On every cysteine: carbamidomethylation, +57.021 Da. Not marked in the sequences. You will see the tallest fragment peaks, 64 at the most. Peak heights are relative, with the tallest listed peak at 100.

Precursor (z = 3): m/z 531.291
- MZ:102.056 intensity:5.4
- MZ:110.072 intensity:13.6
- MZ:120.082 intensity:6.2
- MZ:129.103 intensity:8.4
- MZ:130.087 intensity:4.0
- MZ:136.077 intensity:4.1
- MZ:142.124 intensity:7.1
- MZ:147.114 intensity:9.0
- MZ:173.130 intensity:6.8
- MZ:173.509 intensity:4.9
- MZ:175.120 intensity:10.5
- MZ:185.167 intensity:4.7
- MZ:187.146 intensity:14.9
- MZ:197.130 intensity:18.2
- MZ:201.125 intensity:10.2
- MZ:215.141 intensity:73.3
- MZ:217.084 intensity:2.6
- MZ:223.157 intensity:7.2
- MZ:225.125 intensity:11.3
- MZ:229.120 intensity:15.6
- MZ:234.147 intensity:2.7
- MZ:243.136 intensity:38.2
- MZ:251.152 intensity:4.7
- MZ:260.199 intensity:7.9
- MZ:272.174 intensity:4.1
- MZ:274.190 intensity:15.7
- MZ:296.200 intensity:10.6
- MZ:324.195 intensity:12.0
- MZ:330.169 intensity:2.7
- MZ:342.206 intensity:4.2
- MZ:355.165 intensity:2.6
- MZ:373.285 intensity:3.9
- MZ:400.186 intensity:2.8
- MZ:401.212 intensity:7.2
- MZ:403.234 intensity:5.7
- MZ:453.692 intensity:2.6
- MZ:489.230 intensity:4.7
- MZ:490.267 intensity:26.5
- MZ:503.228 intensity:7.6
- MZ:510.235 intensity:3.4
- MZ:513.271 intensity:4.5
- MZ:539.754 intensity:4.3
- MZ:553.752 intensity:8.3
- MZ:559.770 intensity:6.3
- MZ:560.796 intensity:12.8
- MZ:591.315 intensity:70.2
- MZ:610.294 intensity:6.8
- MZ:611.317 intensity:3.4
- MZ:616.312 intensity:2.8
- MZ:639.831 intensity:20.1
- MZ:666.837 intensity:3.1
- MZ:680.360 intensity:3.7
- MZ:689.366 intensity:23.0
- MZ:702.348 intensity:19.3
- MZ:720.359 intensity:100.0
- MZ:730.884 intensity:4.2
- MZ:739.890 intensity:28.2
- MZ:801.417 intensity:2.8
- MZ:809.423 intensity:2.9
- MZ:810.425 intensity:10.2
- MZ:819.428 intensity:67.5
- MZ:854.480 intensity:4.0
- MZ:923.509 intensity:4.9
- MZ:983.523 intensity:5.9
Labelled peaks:
147.114 y1
260.199 y2
373.285 y3
187.146 y3 2+
854.480 y7
983.523 y8
560.796 y9 2+
611.317 y10 2+
639.831 y11 2+
689.366 y12 2+
739.890 y13 2+
215.141 b2
610.294 b11 2+
666.837 b12 2+
129.103 y1-H2O
130.087 y1-NH3
680.360 y12-H2O 2+
730.884 y13-H2O 2+
197.130 b2-H2O
296.200 b3-H2O
173.130 TV-CO internal
201.125 TV internal
223.157 HL-CO internal
251.152 HL internal
102.056 immonium E
110.072 immonium H
Potential peptides:
1. ITVGTHEENTHLIK - 0.99
Calculated monoisotopic mass: 1590.8366 Da
Explained intensity: 38%
Backbone bonds with an ion: 10 of 13
Protein match: Histidinol-phosphate aminotransferase (HIS5, P07172)
Species: Saccharomyces cerevisiae

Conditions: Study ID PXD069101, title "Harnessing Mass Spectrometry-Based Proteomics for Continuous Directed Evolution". Species sampled: Saccharomyces cerevisiae. Experimental condition: method: nano C18 LC, Orbitrap Fusion DDA, label-free. enzyme=trypsin. The experiment used HCD for fragmentation.